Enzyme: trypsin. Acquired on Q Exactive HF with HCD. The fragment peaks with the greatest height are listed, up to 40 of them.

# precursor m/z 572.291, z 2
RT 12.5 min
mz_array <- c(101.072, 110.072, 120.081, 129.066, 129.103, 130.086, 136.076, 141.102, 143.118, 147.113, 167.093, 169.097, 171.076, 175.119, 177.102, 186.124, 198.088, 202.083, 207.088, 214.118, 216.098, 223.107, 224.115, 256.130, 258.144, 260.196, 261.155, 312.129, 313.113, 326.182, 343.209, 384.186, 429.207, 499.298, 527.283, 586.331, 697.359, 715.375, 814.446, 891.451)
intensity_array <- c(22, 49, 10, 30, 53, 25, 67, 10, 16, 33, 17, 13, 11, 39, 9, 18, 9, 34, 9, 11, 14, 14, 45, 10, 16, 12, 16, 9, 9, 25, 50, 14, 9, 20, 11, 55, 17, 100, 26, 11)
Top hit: [+43.0058]-ASNLESGVPAR (prob. 85%)
Explained intensity: 36% | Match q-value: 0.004
Ion assignments: 175.119 = y1, 202.083 = b2, 326.182 = y3-NH3, 343.209 = y3, 429.207 = b4, 499.298 = y5, 586.331 = y6, 697.359 = y7-H2O, 715.375 = y7